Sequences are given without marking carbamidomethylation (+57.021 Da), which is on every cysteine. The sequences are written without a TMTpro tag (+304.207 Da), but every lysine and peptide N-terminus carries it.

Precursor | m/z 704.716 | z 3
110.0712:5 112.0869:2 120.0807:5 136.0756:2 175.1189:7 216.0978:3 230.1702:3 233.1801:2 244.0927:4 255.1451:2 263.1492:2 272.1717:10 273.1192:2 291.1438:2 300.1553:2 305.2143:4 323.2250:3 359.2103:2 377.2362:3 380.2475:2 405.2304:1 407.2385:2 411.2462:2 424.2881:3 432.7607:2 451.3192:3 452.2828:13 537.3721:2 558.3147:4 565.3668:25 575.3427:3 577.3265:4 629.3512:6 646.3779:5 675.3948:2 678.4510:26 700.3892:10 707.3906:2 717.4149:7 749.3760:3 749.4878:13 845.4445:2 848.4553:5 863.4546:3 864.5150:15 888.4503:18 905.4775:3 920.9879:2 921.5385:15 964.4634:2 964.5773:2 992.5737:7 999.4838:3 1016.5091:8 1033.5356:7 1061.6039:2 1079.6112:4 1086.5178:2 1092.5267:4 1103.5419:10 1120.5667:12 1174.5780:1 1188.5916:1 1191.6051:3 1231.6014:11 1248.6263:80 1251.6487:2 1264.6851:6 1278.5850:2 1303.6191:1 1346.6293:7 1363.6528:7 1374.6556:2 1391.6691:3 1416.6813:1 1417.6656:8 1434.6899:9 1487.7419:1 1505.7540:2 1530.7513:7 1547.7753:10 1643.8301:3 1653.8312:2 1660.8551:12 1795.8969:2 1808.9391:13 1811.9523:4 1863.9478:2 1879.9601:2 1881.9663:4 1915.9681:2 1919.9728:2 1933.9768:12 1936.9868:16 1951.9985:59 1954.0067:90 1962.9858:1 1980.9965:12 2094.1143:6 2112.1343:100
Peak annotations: 175.1189 [y1 +R], 272.1717 [y2 +P], 575.3427 [y4 +FR], 646.3779 [y5 +A], 717.4149 [y6 +A], 359.2103 [y6++], 848.4553 [y7 +M], 905.4775 [y8 +G], 1033.5356 [y9 +Q], 1120.5667 [y10 +S], 1191.6051 [y11 +A], 1248.6263 [y12 +G], 1363.6528 [y13 +D], 1434.6899 [y14 +A], 1547.7753 [y15 +L], 1660.8551 [y16 +I], 452.2828 [b1 +F], 565.3668 [b2 +I], 678.4510 [b3 +L], 749.4878 [b4 +A], 864.5150 [b5 +D], 921.5385 [b6 +G], 992.5737 [b7 +A], 1079.6112 [b8 +S], 1264.6851 [b10 +QG], 920.9879 [b15++], 255.1451 [y2-NH3], 411.2462 [y3-NH3], 558.3147 [y4-NH3], 629.3512 [y5-NH3], 700.3892 [y6-NH3], 888.4503 [y8-NH3], 1016.5091 [y9-NH3], 1103.5419 [y10-NH3], 1174.5780 [y11-NH3], 1231.6014 [y12-NH3], 1346.6293 [y13-NH3], 1416.6813 [y14-H2O], 1417.6656 [y14-NH3], 1530.7513 [y15-NH3], 1643.8301 [y16-NH3], 1061.6039 [b8-H2O], 424.2881 [a1], 537.3721 [a2], 964.5773 [a7], 2112.1343 [precursor], 216.0978 [int(SQ)], 244.0927 [int(ADG)], 273.1192 [int(SQG)], 300.1553 [int(LAD)], 112.0869 [imm R-NH3], 120.0807 [imm F], 305.2143 [cleaved tag]
Putative peptide: FILADGASQGMAAFRPR
Probability correct: 0.99
Formula: C88[13C]7H151N25[15N]2O25S | Matched intensity: 64% | Bond coverage: 15 of 16 | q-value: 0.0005 | Measured neutral mass: 2111.126 Da | Order taken from the database: F14-R15

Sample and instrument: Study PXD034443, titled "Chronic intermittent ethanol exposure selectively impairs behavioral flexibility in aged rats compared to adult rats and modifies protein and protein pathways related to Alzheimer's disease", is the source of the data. Sample organism: Rattus norvegicus. The sample: material: hippocampus; time: aged (70 weeks old at start); tmt mix: ethanol gavage and water gavage rats; fraction: 19. enzyme=trypsin. Spectra were acquired on Q Exactive HF.